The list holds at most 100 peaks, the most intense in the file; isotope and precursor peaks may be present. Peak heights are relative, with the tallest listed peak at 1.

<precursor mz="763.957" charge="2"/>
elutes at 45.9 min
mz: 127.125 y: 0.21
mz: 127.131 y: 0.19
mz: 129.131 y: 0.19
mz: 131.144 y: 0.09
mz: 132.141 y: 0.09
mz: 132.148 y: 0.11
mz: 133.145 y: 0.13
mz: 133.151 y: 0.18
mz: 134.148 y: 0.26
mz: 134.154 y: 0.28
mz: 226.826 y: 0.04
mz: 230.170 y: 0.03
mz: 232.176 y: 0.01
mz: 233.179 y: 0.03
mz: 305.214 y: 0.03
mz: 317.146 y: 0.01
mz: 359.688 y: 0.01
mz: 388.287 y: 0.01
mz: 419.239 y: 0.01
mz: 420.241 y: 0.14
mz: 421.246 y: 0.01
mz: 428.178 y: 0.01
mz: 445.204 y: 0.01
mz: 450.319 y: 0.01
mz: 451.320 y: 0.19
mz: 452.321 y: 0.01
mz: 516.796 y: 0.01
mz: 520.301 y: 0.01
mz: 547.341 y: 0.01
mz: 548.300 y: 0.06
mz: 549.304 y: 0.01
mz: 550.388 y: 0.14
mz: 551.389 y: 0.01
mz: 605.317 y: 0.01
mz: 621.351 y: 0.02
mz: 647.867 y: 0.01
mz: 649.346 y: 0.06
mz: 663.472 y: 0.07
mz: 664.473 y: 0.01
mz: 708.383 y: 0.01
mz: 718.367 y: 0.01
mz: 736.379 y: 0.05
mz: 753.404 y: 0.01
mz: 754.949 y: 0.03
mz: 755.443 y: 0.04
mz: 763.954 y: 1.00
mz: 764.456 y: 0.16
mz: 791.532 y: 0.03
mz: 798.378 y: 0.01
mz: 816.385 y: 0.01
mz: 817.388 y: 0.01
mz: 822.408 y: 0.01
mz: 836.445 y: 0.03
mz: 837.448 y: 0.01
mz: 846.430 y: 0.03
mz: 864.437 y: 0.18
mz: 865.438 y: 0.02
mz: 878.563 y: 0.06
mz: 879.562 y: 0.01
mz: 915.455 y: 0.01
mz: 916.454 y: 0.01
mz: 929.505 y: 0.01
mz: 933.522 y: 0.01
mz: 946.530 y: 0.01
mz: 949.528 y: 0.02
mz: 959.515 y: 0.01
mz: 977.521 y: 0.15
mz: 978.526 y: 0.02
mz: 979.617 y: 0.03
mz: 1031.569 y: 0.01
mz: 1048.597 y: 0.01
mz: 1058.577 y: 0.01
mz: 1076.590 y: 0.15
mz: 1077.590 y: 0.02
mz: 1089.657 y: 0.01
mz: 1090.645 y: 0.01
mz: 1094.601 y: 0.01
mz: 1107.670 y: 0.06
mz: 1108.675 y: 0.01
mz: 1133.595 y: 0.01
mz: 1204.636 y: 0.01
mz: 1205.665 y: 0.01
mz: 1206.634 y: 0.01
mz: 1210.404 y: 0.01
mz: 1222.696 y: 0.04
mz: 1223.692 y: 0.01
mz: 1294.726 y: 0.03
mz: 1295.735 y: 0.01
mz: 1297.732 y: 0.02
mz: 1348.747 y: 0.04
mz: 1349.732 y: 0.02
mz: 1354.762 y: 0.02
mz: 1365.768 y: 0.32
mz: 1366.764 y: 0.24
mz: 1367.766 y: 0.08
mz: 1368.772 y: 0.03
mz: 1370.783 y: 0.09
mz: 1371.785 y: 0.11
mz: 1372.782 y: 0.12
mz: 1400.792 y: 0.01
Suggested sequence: (+304.21)-DQTSQIVK(+304.21)
Certainty: very strong, 99%
Mods: a TMTpro tag on the N-terminus and a TMTpro tag on K8 | Chemical formula: C54[13C]14H117N13[15N]4O21 | Calculated mass: 1525.8961 Da | Explained intensity: 76% | Backbone bonds with an ion: 7 of 7 | From protein: Small ribosomal subunit protein uS15 (rpsO, Q6MMS3) | Residues: 6-13 | Organism: Bdellovibrio bacteriovorus | Observed mass: 1525.899 Da | Order taken from the database: none
Peaks accounted for: 127.125 [tag reporter], 127.131 [tag reporter], 129.131 [tag reporter], 131.144 [tag reporter], 132.141 [tag reporter], 132.148 [tag reporter], 133.145 [tag reporter], 133.151 [tag reporter], 134.148 [tag reporter], 134.154 [tag reporter], 305.214 [tag ion], 317.146 [internal QTS], 420.241 [b1], 421.246 [b1 13C], 445.204 [internal QTSQ], 451.320 [y1], 452.321 [y1 13C], 520.301 [a2], 548.300 [b2], 549.304 [b2 13C], 550.388 [y2], 551.389 [y2 13C], 621.351 [a3], 649.346 [b3], 663.472 [y3], 664.473 [y3 13C], 708.383 [a4], 718.367 [b4-18], 736.379 [b4], 754.949 [prec-18^2+], 755.443 [prec-17^2+], 763.954 [prec^2+], 764.456 [prec^2+ 13C], 791.532 [y4], 836.445 [a5], 837.448 [a5 13C], 846.430 [b5-18], 864.437 [b5], 865.438 [b5 13C], 878.563 [y5], 879.562 [y5 13C], 949.528 [a6], 959.515 [b6-18], 977.521 [b6], 978.526 [b6 13C], 979.617 [y6], 1048.597 [a7], 1058.577 [b7-18], 1076.590 [b7], 1077.590 [b7 13C], 1089.657 [y7-18], 1090.645 [y7-17], 1107.670 [y7], 1108.675 [y7 13C]

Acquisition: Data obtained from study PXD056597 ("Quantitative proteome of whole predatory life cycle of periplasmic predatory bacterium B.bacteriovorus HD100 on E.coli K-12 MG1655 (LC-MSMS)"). organism=Bdellovibrio bacteriovorus HD100. Conditions of this sample: strain: HD100 and K-12 MG1655; material: cell pellet; genotype: wild type; medium: Ca/HEPES buffer. Proteolysis was carried out with trypsin. Instrument | Orbitrap Fusion Lumos.